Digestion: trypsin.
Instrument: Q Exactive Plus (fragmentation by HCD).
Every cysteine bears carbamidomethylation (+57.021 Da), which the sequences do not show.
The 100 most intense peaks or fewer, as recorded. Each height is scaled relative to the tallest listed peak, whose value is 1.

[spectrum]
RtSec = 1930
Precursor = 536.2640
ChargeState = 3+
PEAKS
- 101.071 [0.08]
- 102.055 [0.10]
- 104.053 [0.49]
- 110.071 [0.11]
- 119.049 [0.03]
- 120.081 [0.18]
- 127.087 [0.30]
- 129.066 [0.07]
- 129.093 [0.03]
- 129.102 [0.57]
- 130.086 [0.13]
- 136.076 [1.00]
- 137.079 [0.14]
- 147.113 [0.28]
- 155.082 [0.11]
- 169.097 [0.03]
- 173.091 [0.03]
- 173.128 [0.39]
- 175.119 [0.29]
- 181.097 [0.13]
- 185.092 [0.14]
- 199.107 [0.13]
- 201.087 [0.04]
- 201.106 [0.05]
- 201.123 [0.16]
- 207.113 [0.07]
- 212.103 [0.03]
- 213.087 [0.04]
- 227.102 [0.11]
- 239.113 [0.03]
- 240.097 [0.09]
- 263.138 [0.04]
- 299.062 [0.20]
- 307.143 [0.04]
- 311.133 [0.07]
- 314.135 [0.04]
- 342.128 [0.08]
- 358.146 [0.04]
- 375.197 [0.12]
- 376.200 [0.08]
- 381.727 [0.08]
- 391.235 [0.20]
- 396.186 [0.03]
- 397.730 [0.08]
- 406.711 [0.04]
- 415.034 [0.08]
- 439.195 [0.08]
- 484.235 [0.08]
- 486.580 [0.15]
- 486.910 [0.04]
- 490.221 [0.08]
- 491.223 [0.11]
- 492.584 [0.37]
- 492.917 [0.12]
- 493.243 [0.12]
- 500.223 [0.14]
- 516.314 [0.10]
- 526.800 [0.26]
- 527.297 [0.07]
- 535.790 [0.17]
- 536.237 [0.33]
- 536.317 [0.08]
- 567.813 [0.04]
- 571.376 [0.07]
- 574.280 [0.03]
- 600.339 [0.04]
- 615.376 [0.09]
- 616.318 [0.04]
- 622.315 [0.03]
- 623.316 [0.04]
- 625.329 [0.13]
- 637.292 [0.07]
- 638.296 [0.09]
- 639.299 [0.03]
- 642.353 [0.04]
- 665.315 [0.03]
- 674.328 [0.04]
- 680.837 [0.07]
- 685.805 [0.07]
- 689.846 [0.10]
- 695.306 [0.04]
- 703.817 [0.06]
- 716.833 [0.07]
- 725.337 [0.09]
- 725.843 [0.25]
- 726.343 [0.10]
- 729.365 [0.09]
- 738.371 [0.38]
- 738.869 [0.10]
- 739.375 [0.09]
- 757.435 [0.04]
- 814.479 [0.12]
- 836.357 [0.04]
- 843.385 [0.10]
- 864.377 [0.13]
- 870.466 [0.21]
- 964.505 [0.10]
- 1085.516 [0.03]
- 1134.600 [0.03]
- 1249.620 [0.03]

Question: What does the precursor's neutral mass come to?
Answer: 1605.770 Da, found by subtracting 1.00728 from the m/z and multiplying the difference by 3.

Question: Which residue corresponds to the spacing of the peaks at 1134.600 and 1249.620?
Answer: Delta = 115.020; match: aspartate (D) (residue mass 115.027).

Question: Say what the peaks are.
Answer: 147.113: y1 +K | 391.235: y3 +PF | 381.727: y6^2 +DKK | 964.505: y8 +SD | 1134.600: y10 +GL | 567.813: y10^2 | 1249.620: y11 +D | 625.329: y11^2 | 689.846: y12^2 +E | 738.371: y13^2 +P | 492.584: y13^3 | 358.146: b3 +MPE | 129.102: y1-18 | 130.086: y1-17 | 616.318: y11-18^2 | 680.837: y12-18^2 | 729.365: y13-18^2 | 201.106: a2 | 342.128: internal PED | 102.055: Imm-E | 104.053: Imm-M | 120.081: Imm-F | 492.917: y13^3 iso1 | 738.869: y13^2 iso1 | 739.375: y13^2 iso2

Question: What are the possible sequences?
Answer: MPEDGLSDDKKPFK 99%